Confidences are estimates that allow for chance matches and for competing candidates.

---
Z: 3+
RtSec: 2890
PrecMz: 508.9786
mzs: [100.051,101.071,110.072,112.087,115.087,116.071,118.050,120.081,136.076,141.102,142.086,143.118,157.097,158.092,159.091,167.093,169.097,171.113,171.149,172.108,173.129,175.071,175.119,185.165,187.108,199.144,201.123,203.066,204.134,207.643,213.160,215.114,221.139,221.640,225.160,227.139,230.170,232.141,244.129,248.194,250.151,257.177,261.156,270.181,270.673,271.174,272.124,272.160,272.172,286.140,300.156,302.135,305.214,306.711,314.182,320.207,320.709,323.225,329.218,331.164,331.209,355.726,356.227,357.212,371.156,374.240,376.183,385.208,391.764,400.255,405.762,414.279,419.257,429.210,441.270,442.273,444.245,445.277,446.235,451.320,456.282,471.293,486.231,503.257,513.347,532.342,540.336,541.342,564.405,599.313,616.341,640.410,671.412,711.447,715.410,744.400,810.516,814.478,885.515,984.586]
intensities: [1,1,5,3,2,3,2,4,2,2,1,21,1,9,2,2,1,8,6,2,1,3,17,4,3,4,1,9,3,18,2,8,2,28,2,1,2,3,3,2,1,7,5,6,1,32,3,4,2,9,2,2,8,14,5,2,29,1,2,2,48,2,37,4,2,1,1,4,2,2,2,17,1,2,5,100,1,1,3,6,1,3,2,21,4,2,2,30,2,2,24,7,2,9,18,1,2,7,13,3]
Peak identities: [(110.07, "imm H"), (112.09, "imm R-NH3"), (143.12, "internal-VA-CO"), (157.10, "internal-VG"), (158.09, "y1-NH3"), (171.11, "internal-VA"), (171.15, "internal-VV-CO"), (175.12, "y1"), (185.17, "internal-VL-CO"), (199.14, "internal-VV"), (213.16, "internal-VL"), (215.11, "y2-NH3"), (221.64, "b1(2+)"), (232.14, "y2"), (270.18, "internal-VVA"), (271.17, "b2(2+)"), (272.12, "internal-GDV"), (286.14, "internal-LGD"), (305.21, "whole tag"), (314.18, "y3-NH3"), (320.71, "b3(2+)"), (331.21, "y3"), (356.23, "b4(2+)"), (385.21, "internal-VLGD"), (405.76, "b5(2+)"), (414.28, "a1"), (429.21, "y4-NH3"), (442.27, "b1"), (446.24, "y4"), (486.23, "y5-NH3"), (503.26, "y5"), (513.35, "a2"), (541.34, "b2"), (599.31, "y6-NH3"), (616.34, "y6"), (640.41, "b3"), (711.45, "b4"), (715.41, "y7"), (810.52, "b5"), (814.48, "y8"), (885.52, "y9"), (984.59, "y10")]
Assignment: (+304.21)-HVVAVVLGDVGR
Match confidence: 99%
Modified residues: a TMTpro tag on the N-terminus
Calculated monoisotopic mass: 1523.9109 Da
Explained intensity: 78%
Bonds covered: 11 of 11
From protein: Chitobiosyldiphosphodolichol beta-mannosyltransferase (ALG1, Q9BT22)
Residues: 34-45

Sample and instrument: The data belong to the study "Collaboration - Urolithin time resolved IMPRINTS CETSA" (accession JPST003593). organism=Homo sapiens. Sample details: strain: HEK293; material: cells; fraction: 18. Proteolysis was carried out with trypsin. Measured on Q Exactive (HCD).